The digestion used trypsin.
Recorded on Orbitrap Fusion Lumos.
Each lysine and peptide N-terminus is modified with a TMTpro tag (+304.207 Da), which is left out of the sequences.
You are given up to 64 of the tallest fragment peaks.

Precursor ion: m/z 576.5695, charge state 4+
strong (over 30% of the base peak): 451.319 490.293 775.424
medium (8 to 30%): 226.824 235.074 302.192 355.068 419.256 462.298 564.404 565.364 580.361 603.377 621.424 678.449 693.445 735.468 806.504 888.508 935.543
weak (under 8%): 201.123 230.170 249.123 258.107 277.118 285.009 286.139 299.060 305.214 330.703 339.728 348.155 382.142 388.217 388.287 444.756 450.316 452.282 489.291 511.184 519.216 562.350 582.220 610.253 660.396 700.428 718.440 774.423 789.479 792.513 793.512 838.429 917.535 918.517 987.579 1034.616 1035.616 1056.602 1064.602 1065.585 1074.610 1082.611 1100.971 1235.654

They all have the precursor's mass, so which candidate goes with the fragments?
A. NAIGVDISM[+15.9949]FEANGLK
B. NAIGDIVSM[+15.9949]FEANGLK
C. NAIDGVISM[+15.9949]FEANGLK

B, namely NAIGDIVSM[+15.9949]FEANGLK. b and y ions matched: 13 for A, 15 for B and 13 for C.

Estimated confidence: 0.99
Peaks accounted for: 235.074 -> internal SM[+15.9949], 249.123 -> internal FE-CO, 277.118 -> internal FE, 286.139 -> internal IGD, 305.214 -> whole tag, 348.155 -> internal FEA, 382.142 -> internal SM[+15.9949]F, 419.256 -> b1, 451.319 -> y1, 462.298 -> a2, 490.293 -> b2, 511.184 -> internal SM[+15.9949]FE, 564.404 -> y2, 603.377 -> b3, 621.424 -> y3, 660.396 -> b4, 718.440 -> y4-NH3, 735.468 -> y4, 775.424 -> b5, 789.479 -> y5-NH3, 806.504 -> y5, 888.508 -> b6, 917.535 -> y6-H2O, 918.517 -> y6-NH3, 935.543 -> y6, 987.579 -> b7, 1056.602 -> b8-H2O, 1064.602 -> y7-H2O, 1065.585 -> y7-NH3, 1074.610 -> b8, 1082.611 -> y7